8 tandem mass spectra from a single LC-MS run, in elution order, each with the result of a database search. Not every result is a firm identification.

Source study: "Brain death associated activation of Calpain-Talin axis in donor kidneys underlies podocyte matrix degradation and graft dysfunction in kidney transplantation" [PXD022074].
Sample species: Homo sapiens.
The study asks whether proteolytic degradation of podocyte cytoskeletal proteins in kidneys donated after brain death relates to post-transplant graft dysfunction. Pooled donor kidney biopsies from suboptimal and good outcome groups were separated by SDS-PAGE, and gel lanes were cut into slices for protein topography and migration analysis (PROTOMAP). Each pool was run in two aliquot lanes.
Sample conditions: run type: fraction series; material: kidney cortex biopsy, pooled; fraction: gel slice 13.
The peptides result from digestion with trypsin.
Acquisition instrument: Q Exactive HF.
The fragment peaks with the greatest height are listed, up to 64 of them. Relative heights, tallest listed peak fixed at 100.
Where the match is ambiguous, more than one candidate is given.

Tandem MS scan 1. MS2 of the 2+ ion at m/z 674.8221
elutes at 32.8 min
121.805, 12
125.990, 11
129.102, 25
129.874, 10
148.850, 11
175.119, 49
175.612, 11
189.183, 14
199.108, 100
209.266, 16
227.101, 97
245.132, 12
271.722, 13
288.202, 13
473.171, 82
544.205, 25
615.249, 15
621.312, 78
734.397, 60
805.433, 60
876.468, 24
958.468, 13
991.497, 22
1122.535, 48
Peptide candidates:
1. (+26)-AEMDAAIASC(cam)KR | 85%
Matched peaks: 199.108 a2; 227.101 b2; 473.171 b4; 621.312 y5; 805.433 y7; 734.397 y6; 175.119 y1; 1122.535 y10; 544.205 b5; 876.468 y8; 991.497 y9; 615.249 b6

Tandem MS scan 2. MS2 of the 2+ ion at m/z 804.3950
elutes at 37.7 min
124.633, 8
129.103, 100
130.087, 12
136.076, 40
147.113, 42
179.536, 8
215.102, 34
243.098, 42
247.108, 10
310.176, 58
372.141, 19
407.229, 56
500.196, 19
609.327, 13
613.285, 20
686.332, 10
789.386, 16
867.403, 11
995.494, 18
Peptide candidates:
1. (+26)-SEEQLKEEGIEYK | 85%
Matched peaks: 129.103 y1-H2O; 310.176 y2; 243.098 b2; 147.113 y1; 136.076 immonium Y; 215.102 a2; 613.285 b5; 500.196 b4; 372.141 b3; 995.494 y8; 609.327 y5; 130.087 y1-NH3; 867.403 y7

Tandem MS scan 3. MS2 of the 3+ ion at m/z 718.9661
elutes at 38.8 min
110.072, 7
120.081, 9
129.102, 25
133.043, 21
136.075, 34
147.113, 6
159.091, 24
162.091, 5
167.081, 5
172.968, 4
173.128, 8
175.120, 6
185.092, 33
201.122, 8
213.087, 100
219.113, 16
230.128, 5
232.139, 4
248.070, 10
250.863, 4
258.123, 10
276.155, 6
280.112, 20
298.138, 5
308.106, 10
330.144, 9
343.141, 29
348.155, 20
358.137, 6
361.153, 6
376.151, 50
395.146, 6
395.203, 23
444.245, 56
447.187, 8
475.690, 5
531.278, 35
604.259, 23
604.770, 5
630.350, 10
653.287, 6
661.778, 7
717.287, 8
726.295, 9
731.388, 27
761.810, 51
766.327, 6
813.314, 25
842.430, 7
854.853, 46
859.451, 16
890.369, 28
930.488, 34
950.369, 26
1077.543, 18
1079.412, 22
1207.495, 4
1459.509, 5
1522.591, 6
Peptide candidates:
1. (+26)-EGYAWAEDKEHC(cam)EEYGR | 90%
Matched peaks: 213.087 b2; 761.810 y12^2; 376.151 b3; 854.853 y13^2; 136.075 immonium Y; 185.092 a2; 890.369 y14^2; 950.369 y7; 813.314 y6; 159.091 immonium W; 395.203 y3; 604.259 y9^2; 1079.412 y8; 133.043 immonium C(cam); 348.155 a3; 258.123 internal AW; 726.295 y11^2; 447.187 b4; 717.287 y11-H2O^2; 661.778 y10^2; 110.072 immonium H; 358.137 b3-H2O; 653.287 y5; 175.120 y1; 475.690 y7^2; 230.128 internal AW-CO; 232.139 y2; 1207.495 y9

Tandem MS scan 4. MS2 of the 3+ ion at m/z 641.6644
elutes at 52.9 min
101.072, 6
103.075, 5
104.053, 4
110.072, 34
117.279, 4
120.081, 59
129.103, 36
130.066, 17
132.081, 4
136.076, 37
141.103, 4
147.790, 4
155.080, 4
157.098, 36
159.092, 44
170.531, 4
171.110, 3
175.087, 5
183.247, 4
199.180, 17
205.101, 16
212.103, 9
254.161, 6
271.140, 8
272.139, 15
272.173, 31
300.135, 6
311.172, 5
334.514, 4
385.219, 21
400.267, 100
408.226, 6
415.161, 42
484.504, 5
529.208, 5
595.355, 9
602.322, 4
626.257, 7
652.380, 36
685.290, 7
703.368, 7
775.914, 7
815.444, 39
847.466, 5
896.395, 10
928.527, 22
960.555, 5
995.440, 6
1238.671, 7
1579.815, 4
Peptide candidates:
1. VGNPW(ox)DPNVLYGPLHTK | 70%
Matched peaks: 159.092 immonium W; 415.161 internal PW(ox)D; 815.444 y7; 136.076 immonium Y; 652.380 y6; 129.103 a2; 157.098 b2; 110.072 immonium H; 928.527 y8; 385.219 y3; 272.139 internal PW(ox)-CO; 896.395 b8; 595.355 y5; 212.103 internal NP; 271.140 b3; 685.290 b6; 626.257 internal PW(ox)DPN; 408.226 y7^2; 300.135 internal PW(ox); 529.208 internal NPW(ox)D; 311.172 internal PNV; 155.080 internal GP

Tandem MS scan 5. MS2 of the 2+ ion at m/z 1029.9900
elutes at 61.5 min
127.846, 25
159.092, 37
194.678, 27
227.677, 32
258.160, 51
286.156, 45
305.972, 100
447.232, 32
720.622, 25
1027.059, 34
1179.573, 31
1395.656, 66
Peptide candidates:
1. WVETFPSAC(cam)PHWLWGGK picked at isotope +1 | 60%
Matched peaks: 1395.656 y12; 258.160 a2; 286.156 b2; 159.092 immonium W; 447.232 y4

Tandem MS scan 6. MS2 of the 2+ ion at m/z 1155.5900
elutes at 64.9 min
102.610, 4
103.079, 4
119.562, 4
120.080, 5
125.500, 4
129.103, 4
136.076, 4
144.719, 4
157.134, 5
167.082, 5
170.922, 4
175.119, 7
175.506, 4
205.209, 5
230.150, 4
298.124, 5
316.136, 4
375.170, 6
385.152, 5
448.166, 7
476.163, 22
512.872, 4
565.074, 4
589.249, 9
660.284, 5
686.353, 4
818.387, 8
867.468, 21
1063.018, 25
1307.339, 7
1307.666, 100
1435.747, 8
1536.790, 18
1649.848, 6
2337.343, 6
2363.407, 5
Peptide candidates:
1. IAPSMC(cam)ITKPEVDFAVEVFR picked at isotope +1 | 90%
Matched peaks: 1307.666 y11; 1063.018 y18^2; 476.163 internal PSMC(cam); 867.468 y7; 1536.790 y13; 1435.747 y12; 175.119 y1; 375.170 internal C(cam)IT; 1649.848 y14; 120.080 immonium F; 660.284 b6; 157.134 a2; 230.150 internal TK

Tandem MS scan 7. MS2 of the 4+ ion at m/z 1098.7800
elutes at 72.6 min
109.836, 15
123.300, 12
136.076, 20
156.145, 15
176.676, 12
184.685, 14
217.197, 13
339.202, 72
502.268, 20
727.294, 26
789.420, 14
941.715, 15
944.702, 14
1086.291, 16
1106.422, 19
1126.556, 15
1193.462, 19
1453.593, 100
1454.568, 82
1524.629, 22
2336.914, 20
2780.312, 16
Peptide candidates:
1. RLTDADAMKYTIVVSATASDAAPLQYLAPYSGC(cam)SMGEYFR picked at isotope +2 | 55%
Matched peaks: 1453.593 y12; 339.202 internal PLQ; 727.294 y12^2; 1524.629 y13; 136.076 immonium Y; 1106.422 y9; 1193.462 y10; 1126.556 b22^2; 789.420 b14^2

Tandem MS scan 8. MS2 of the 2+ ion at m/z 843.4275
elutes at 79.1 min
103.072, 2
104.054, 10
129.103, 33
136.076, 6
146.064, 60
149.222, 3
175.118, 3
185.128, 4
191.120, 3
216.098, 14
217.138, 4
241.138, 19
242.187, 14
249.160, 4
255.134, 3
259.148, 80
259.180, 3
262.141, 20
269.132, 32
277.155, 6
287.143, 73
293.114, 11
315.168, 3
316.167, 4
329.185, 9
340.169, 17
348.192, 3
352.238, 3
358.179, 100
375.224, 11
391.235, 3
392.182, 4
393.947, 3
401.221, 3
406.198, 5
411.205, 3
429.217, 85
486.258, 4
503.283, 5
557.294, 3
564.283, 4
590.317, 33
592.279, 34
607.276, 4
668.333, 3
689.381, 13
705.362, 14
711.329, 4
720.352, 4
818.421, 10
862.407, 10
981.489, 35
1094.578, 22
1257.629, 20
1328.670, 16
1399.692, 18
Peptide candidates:
1. (ac)-MLAAYLYEVSQLKD | 75%
Matched peaks: 358.179 b3; 429.217 b4; 259.148 a2; 287.143 b2; 146.064 a1; 981.489 y8; 592.279 b5; 590.317 y5; 269.132 b2-H2O; 1094.578 y9; 262.141 y2; 1257.629 y10; 1399.692 y12; 340.169 b3-H2O; 1328.670 y11; 216.098 internal SQ; 242.187 internal LK; 705.362 b6; 689.381 y6; 293.114 internal YE; 375.224 y3; 104.054 immonium M; 818.421 y7; 329.185 internal SQL; 277.155 internal YL; 136.076 immonium Y; 406.198 internal LYE; 503.283 y4; 185.128 internal LA; 392.182 internal YEV; 564.283 a5; 486.258 y4-NH3; 249.160 internal YL-CO; 411.205 b4-H2O; 315.168 internal VSQ; 348.192 internal AYL; 401.221 a4